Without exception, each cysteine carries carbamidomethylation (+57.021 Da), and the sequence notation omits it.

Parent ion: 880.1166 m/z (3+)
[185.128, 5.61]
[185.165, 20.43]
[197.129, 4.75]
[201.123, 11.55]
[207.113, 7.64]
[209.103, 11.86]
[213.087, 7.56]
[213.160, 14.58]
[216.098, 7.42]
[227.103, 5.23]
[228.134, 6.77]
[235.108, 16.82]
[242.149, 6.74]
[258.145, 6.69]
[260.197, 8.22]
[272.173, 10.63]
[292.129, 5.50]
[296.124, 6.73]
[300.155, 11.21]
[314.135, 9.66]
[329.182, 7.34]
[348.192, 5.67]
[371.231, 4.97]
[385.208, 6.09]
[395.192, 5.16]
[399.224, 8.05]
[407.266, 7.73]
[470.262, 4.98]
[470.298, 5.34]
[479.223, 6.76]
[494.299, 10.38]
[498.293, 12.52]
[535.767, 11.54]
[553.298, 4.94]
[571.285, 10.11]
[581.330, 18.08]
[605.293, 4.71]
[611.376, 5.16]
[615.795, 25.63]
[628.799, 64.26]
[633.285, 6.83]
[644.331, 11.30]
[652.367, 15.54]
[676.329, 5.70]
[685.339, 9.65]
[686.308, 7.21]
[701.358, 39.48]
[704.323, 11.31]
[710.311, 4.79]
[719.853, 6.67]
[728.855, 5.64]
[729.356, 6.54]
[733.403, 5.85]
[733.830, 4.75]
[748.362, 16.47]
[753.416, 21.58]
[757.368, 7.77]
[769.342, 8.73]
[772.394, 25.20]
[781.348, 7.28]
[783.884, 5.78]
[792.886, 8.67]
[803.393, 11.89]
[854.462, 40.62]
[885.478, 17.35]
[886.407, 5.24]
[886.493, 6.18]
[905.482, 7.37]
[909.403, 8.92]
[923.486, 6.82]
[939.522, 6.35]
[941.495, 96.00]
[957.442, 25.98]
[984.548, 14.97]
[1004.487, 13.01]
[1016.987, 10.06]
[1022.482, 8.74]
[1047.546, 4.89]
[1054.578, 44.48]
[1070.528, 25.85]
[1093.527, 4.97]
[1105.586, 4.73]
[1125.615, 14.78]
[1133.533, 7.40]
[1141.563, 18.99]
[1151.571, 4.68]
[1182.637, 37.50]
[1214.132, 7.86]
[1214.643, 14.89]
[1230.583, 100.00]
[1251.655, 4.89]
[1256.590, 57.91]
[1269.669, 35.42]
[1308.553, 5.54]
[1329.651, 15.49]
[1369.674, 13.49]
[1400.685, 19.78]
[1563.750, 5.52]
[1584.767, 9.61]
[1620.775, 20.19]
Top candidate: YALQASHDALADLSGALSTTASSFLK
Confidence: 0.99
Chemical formula: C116H184N30O40
Monoisotopic mass: 2637.3286 Da
Precursor mass error: -0.2 ppm
Protein: Fumarate hydratase class II (fumC, Q0K515)
Taxon: Cupriavidus necator
Neutral mass: 2637.328 Da
Annotation: 941.495 = y9; 628.799 = b12 2+; 1256.590 = b12; 1054.578 = y10; 854.462 = y8; 1182.637 = y12; 1269.669 = y13; 957.442 = b9; 1070.528 = b10; 753.416 = y7; 1141.563 = b11; 581.330 = y5; 235.108 = b2; 748.362 = b15-H2O 2+; 652.367 = y6; 1125.615 = y11; 1369.674 = b13; 201.123 = int. LS; 535.767 = b10 2+; 300.155 = int. DAL; 494.299 = y4; 571.285 = b11 2+; 685.339 = b13 2+; 1584.767 = b16; 792.886 = b16 2+; 260.197 = y2; 757.368 = b15 2+; 407.266 = y3; 207.113 = a2; 216.098 = int. SGA; 329.182 = int. LSGA; 923.486 = y9-H2O; 479.223 = b9 2+; 242.149 = int. LQ; 258.145 = int. LSG; 719.853 = b14-H2O 2+; 729.356 = b14 2+ isotope; 783.884 = b16-H2O 2+; 676.329 = b13-H2O 2+; 348.192 = b3; 728.855 = b14 2+; 185.128 = int. AL; 886.407 = b8; 1251.655 = y13-H2O

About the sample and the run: Derived from Cupriavidus necator H16. Experimental condition: strain: H16 (DSM 428); genome: GCA_000009285.2; material: whole cells; setting: chemostat steady state; medium: minimal medium, ammonium limitation (fructose carbon source); dilution rate: 0.25 per hour. Proteins were cut into peptides with trypsin. Peptides were fragmented with HCD and the spectra were recorded on Q Exactive HF.